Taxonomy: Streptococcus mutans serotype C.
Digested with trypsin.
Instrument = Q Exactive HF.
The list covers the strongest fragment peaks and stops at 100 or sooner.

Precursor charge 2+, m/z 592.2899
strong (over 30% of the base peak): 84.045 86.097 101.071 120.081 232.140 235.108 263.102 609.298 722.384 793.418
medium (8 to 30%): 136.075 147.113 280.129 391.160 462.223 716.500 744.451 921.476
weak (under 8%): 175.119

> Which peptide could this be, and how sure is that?
DFQAIFTEGR
Confidence: very strong

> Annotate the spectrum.
y1 (175.119), y2 (232.140), y5 (609.298), y6 (722.384), y7 (793.418), y8 (921.476), b2 (263.102), b3 (391.160), a2 (235.108), imm(E-H2O) (84.045), imm(L/I) (86.097), imm(Q) (101.071), imm(F) (120.081)

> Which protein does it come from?
Ribonuclease P protein component (rnpA, Q8DVX4), residues 12 to 21.

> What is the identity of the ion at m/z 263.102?
For m/z 263.102, the assignment is b2: the first 2 residues (DF), charge 1+.

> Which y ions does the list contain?
y1, y2, y5, y6, y7 and y8.

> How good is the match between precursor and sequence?
That is an error of -1.4 ppm, since the calculated m/z is 592.2907.